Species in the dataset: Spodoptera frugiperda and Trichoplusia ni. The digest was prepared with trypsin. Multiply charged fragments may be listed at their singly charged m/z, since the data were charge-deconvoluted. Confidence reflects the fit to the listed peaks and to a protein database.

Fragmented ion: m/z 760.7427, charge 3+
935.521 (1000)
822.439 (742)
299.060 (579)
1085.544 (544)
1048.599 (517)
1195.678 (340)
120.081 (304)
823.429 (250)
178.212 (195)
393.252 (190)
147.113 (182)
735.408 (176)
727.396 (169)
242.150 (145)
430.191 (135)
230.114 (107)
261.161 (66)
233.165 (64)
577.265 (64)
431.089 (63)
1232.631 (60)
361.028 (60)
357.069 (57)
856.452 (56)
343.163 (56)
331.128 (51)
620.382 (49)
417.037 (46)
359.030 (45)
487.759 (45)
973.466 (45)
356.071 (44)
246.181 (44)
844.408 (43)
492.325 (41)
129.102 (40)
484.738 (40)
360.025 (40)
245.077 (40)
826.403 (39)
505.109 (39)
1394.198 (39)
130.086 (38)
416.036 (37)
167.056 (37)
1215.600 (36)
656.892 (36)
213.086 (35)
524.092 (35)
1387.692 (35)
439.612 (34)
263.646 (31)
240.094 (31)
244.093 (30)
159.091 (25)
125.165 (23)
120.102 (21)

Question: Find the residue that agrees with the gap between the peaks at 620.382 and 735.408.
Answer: Peak-to-peak difference 115.026; matches aspartate (D), residue mass 115.027.

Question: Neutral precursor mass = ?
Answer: 2279.206 Da, the result of (m/z minus 1.00728) times 3.

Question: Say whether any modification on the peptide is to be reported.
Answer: No modification to report.

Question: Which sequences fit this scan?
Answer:
#1 IQKEEVETQFLLSDQVFVK - 99%

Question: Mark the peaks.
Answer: 147.113 (y1); 246.181 (y2); 393.252 (y3); 492.325 (y4); 620.382 (y5); 735.408 (y6); 822.439 (y7); 935.521 (y8); 1048.599 (y9); 1195.678 (y10); 242.150 (b2); 727.396 (b6); 856.452 (b7); 1085.544 (b9); 1232.631 (b10); 129.102 (y1-18); 130.086 (y1-17); 1215.600 (b10-17); 230.114 (internal TQ); 233.165 (internal FL-28); 244.093 (internal DQ); 261.161 (internal FL); 331.128 (internal SDQ); 343.163 (internal DQV); 430.191 (internal SDQV); 120.081 (immonium F)